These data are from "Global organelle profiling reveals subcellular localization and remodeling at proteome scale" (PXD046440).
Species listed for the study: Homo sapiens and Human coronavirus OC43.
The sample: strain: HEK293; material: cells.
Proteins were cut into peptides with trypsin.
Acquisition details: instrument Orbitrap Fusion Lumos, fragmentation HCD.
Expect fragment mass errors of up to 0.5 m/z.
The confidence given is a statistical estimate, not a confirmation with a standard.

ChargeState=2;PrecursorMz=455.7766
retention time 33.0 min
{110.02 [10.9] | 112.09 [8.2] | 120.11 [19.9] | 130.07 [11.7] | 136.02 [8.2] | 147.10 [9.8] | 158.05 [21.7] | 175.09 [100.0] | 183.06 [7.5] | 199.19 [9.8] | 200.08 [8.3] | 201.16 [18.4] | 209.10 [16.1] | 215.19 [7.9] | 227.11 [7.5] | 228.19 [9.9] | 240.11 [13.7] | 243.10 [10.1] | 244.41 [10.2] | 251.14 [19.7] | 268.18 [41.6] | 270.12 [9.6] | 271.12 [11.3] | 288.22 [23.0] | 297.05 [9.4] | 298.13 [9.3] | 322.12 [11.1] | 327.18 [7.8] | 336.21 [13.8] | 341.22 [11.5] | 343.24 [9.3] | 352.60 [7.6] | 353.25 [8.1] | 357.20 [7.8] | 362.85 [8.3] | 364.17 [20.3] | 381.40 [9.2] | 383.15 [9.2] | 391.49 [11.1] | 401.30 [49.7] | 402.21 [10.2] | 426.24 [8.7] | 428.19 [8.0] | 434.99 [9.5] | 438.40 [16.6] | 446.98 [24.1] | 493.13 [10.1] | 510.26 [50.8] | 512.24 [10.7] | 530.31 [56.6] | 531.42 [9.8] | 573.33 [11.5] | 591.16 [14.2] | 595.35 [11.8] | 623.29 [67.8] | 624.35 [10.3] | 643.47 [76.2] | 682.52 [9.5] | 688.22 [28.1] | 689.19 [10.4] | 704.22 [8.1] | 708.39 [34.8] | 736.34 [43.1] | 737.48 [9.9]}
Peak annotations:
ion	m/z
y1	175.09
y2	288.22
y3	401.30
y4	530.31
y5	643.47
b1	112.09
b2	268.18
b4	510.26
b5	623.29
b6	736.34
y1-NH3	158.05
b2-NH3	251.14
b3-NH3	364.17
a2	240.11
a3	353.25
precursor-H2O^2+	446.98
y3 13C	402.21
y4 13C	531.42
b5 13C	624.35
b6 13C	737.48
Potential peptides:
- (pyro)-QRIELLR [tentative, 50%]
- (pyro)-QRLELIR [tentative, 50%]
The sequence fits with Ile and with Leu.
Neutral mass: 909.539 Da